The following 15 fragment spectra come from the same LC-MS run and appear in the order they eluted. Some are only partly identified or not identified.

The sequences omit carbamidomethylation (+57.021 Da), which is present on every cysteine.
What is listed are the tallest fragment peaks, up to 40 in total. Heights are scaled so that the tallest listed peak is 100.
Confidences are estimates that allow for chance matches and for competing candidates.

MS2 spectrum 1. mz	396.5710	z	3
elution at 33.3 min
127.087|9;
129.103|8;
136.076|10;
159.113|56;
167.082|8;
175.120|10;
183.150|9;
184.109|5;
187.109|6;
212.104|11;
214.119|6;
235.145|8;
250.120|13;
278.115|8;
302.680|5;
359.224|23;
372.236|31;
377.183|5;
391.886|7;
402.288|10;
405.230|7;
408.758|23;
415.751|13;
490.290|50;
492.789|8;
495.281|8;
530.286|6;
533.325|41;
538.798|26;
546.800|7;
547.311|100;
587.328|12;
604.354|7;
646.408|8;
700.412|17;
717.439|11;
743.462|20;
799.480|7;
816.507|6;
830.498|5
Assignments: y1-H2O 129.10; a2 159.11; b2 187.11; b4-H2O++ 214.12; y6++ 372.24; y3 402.29; y7++ 415.75; y8-NH3++ 492.79; y4 533.33; y5 646.41; y6 743.46; y7 830.50
Proposed peptides: {"SVK(carb)SPIMVRK": "probable", "(carb)-SVKSPIMVRK": "unlikely"}
Same sequence; the site is what is uncertain.
Mods: carbamylation on K3
Protein's organism: Pogona vitticeps

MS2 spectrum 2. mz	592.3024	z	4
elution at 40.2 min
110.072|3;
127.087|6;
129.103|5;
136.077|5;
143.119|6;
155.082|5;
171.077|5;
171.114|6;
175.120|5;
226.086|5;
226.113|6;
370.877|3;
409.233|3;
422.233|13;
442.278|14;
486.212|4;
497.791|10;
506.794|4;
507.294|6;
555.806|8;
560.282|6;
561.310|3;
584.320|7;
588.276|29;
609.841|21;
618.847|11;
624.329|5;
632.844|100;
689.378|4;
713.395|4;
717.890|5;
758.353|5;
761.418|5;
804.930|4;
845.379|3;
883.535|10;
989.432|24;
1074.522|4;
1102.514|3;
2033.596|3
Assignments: -
Proposed peptides: unidentified

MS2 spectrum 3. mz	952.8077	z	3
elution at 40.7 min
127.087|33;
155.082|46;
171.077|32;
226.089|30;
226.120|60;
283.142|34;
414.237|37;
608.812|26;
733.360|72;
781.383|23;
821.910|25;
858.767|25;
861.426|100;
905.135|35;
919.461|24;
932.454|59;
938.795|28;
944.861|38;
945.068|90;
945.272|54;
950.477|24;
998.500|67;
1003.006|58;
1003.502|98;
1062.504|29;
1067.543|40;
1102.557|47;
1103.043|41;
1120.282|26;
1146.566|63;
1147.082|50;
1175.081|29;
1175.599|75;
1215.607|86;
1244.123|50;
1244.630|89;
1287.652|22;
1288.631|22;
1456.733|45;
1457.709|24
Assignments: -
Proposed peptides: unidentified

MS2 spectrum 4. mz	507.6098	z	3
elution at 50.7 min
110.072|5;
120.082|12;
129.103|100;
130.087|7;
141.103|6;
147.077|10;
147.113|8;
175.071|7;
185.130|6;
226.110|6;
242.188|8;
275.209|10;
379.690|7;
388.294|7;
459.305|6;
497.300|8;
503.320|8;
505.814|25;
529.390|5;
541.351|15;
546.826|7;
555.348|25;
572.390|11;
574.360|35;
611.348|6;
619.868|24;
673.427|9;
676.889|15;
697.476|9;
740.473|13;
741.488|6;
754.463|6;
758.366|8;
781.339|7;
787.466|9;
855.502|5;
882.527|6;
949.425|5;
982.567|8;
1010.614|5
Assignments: F immonium 120.08; a2 147.08; b2 175.07; y3 459.31; y4 572.39; y6 740.47; b7 781.34; y7 855.50; b9 949.43
Proposed peptides: {"SSDTFKDPAIK(carb)LR": "possible"}

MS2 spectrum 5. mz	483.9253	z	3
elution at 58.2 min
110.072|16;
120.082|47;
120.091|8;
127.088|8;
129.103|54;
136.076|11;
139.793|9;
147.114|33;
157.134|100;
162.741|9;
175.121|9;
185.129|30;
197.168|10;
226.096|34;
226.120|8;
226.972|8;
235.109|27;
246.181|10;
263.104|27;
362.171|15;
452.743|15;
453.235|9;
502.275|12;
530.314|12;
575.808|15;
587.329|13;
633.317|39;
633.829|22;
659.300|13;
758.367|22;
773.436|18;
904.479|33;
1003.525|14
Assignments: H immonium 110.07; F immonium 120.08; y1-H2O 129.10; y1 147.11; a2 157.13; b2 185.13; int DF-CO 235.11; y2 246.18; int DF 263.10; int DFV 362.17; y7++ 452.74; y8++ 502.28; y4 530.31; y9++ 575.81; y10++ 633.32; y6 773.44; y7 904.48; y8 1003.53
Proposed peptides: {"ALDFVMKN(deam)HFVK": "probable"}
Mods: deamidation on N8
Protein's organism: Pogona vitticeps

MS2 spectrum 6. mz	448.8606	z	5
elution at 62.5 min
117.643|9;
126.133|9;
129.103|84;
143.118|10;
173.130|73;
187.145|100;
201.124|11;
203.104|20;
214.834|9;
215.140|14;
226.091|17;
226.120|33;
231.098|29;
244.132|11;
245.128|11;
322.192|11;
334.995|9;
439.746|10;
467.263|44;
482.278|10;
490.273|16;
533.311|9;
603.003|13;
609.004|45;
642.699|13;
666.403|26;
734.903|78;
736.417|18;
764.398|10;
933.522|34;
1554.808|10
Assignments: int TV-CO 173.13; a2 187.15; int TV 201.12; int ET-CO 203.10; b2 215.14; int ET 231.10; int DK 244.13; int PF 245.13; y2 322.19; y8++ 467.26; y12+++ 490.27; y15+++ 609.00; y12++ 734.90; y8 933.52
Proposed peptides: {"TLTVLDKPFYKPGETVKFR isolated at M+1": "probable"}
Mods: none
Protein's organism: Pogona vitticeps

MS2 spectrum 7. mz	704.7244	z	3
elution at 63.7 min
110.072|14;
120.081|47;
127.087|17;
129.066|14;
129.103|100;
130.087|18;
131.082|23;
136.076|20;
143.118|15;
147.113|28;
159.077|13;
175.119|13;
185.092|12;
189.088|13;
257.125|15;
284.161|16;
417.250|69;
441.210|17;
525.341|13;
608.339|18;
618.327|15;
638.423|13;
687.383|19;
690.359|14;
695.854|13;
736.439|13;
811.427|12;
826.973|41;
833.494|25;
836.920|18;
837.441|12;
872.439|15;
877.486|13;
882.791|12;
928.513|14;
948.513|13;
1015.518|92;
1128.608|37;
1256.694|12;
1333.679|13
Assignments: b2 129.07; y1 175.12; b3 257.13; int PVS 284.16; b5-H2O 441.21; int PVSLK 525.34; y6 618.33; int PVSLKL 638.42; y16++ 826.97; b9-H2O 837.44; y17++ 877.49; y10 1015.52; y11 1128.61; y12 1256.69
Proposed peptides: {"GAQTTPVSLKLPSNVVEGSAR isolated at M+1": "probable"}
Mods: none

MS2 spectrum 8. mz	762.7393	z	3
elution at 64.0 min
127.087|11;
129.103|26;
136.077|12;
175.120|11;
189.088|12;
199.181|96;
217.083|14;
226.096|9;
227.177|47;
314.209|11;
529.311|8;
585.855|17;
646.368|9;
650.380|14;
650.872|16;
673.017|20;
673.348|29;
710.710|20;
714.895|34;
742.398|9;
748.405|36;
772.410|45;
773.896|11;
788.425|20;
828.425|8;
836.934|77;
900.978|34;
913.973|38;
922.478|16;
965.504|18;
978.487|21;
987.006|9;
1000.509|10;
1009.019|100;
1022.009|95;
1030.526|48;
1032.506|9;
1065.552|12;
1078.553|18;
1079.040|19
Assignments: y1 175.12; int TS 189.09; a2 199.18; int SE 217.08; b2 227.18; b3 314.21; y9++ 529.31; y10++ 585.86; y11++ 650.38; y12++ 714.90; y13++ 772.41; y7 788.43; y14-NH3++ 828.43; y14++ 836.93; y15-NH3++ 913.97; y15++ 922.48; y16-NH3++ 978.49; y16++ 987.01; y17-NH3++ 1022.01; y17++ 1030.53; y18-NH3++ 1078.55
Proposed peptides: {"ILSEK(carb)EDEELLRPVTTSQR": "probable"}
Mods: carbamylation on K5
Protein's organism: Pogona vitticeps

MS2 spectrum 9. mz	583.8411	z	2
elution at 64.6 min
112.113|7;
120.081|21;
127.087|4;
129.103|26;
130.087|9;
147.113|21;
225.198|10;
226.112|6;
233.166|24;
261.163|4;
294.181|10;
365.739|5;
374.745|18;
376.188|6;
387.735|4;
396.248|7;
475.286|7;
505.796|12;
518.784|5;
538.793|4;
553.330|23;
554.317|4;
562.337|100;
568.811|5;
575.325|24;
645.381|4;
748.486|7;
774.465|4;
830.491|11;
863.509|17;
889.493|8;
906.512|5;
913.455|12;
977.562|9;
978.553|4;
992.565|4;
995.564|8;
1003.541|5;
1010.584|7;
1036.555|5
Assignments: F immonium 120.08; y1-H2O 129.10; y1-NH3 130.09; y1 147.11; a2 233.17; b2 261.16; y2 294.18; b3 376.19; y6-NH3++ 387.74; y6++ 396.25; y8-NH3++ 518.78; parent-NH3++ 575.33; b5 645.38; y6-NH3 774.47; y7-NH3 889.49; y7 906.51; b8-NH3 1003.54; y8-NH3 1036.56
Proposed peptides: {"LFDLRGK(carb)FK": "possible", "(carb)-IFDLRGKFK": "unlikely", "IFDLRGK(carb)FK": "unlikely"}

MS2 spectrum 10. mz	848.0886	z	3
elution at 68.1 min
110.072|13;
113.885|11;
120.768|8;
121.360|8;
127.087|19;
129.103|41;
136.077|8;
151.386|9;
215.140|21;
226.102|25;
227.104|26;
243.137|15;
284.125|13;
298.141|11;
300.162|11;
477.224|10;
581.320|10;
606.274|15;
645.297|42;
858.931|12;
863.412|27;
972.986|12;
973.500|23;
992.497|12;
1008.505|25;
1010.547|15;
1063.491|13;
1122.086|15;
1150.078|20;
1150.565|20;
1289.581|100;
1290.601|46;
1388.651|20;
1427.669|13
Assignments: a2 215.14; int PE 227.10; b2 243.14; int EGP 284.13; int PEA 298.14; y5 477.22; y6 606.27; y13++ 645.30; y17++ 858.93; y9 863.41; y19++ 972.99; y20++ 1008.51; y11 1063.49; y23++ 1150.08; y13 1289.58; y14 1388.65
Proposed peptides: {"LEGPEAEVSIKVPEAEGSIEGGGMR isolated at M+1": "probable"}
Mods: none
Protein's organism: Pogona vitticeps

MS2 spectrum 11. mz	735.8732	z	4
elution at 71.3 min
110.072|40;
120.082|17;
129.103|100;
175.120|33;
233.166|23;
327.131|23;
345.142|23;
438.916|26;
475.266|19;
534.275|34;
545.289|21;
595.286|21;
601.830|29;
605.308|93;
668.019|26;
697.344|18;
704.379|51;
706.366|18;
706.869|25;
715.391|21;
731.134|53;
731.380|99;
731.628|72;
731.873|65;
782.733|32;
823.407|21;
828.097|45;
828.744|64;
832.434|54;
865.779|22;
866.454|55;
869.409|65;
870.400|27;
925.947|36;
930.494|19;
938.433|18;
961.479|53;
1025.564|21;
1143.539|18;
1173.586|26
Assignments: H immonium 110.07; y1 175.12; b3-H2O 327.13; b3 345.14; y4 534.28; y9++ 545.29; b5 595.29; y10++ 601.83; y5 605.31; y17+++ 668.02; y6 704.38; y18+++ 706.37; y24++++ 706.87; b7 823.41; y21+++ 828.10; y7 832.43; y22+++ 865.78; b15++ 869.41; b16++ 925.95; b8 938.43; y8 961.48
Proposed peptides: {"DTQLHLDDALRSQEDLKEQVAMVER isolated at M+1": "confident"}
Mods: none

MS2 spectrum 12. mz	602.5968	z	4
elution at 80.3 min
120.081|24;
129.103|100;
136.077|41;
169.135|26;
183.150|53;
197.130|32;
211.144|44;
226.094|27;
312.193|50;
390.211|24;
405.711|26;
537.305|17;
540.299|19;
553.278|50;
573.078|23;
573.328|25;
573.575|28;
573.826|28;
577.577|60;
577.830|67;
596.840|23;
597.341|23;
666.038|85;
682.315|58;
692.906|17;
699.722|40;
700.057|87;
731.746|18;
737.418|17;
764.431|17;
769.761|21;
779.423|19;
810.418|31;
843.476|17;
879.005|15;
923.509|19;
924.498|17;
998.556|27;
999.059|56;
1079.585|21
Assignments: Y immonium 136.08; a2 169.14; int PL-CO 183.15; b2 197.13; int PL 211.14; int PLT 312.19; y4 390.21; y7++ 405.71; y10++ 540.30; y5 553.28; y21++++ 577.58; y21++++ M+1 577.83; y11++ 596.84; y11++ M+1 597.34; y18+++ 666.04; y6 682.32; b13++ 692.91; y19+++ 699.72; y19+++ M+1 700.06; y20+++ 737.42; y21+++ 769.76; y14++ 779.42; y7 810.42; y15++ 843.48; y8 923.51; y18++ 998.56; y18++ M+1 999.06; y10 1079.59
Proposed peptides: {"VPLTPNVKDHILGVIKEYGTGR isolated at M+1": "confident"}
Mods: none
Protein's organism: Pogona vitticeps

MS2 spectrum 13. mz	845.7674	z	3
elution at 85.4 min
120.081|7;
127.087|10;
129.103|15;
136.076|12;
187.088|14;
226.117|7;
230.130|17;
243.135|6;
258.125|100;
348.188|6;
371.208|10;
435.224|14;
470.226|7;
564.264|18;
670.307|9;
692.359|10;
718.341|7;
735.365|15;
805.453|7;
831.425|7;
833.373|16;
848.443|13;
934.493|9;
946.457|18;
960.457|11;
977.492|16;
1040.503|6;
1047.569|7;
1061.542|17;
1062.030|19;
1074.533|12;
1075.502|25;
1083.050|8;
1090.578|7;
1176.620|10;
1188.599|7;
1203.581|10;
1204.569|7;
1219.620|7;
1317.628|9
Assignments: y1-H2O 129.10; Y immonium 136.08; a2 230.13; int IE 243.14; b2 258.13; y4 348.19; b3 371.21; y5 435.22; int PDEK 470.23; y6 564.26; int PDEKEA 670.31; y7-NH3 718.34; y7 735.37; y8-NH3 831.43; y8 848.44; y9-NH3 960.46; y9 977.49; b9 1040.50; y19-NH3++ 1074.53; y19++ 1083.05; y10 1090.58; b10 1203.58; y11 1219.62
Proposed peptides: {"AWIPDEKEAYIEIEIK(carb)ESSGGK": "probable"}
Mods: carbamylation on K16

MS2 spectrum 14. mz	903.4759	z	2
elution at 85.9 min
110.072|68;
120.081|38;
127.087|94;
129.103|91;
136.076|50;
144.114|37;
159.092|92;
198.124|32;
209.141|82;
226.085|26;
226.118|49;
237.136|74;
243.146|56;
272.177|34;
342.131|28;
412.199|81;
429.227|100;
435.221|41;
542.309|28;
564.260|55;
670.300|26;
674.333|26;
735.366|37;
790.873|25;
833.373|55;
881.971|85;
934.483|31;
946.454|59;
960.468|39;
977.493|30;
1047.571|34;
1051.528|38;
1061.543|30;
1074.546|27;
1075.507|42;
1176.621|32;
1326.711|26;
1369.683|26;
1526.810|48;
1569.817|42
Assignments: H immonium 110.07; F immonium 120.08; Y immonium 136.08; W immonium 159.09; a2 209.14; b2 237.14; y5 674.33; y8 1051.53; y12 1569.82
Proposed peptides: {"HVSIFK(carb)TYISPWER": "possible"}

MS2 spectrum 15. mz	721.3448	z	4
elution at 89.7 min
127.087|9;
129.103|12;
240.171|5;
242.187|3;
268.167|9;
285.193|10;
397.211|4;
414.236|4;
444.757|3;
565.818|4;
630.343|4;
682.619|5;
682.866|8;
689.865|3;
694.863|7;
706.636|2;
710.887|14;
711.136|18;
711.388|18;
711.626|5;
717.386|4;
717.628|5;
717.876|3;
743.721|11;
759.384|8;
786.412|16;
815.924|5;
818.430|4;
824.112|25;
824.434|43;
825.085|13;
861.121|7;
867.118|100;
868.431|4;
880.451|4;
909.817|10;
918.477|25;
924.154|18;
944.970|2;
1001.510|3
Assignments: y1-H2O 129.10; y13++ 689.87
Proposed peptides: {"MCLLNWDDPKDDGGSDLTGFIVERK isolated at M+1": "unlikely", "MCLLN(deam)WDDPKDDGGSDLTGFIVERK": "unlikely"}
The extra dalton could be deamidation or an isotope peak.

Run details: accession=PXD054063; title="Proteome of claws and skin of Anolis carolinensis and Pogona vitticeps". The study's record names Anolis carolinensis and Pogona vitticeps. Tissue lysed in urea/thiourea/CHAPSO/DTT at 70 °C, homogenized, reduced, alkylated, SP3 bead cleanup, trypsin/LysC digestion, SPE; nano-LC Ultimate 3000 with Orbitrap Exploris 480 and FAIMS. Proteolysis was carried out with trypsin. Note that the data were acquired on Orbitrap Exploris 480 with HCD fragmentation.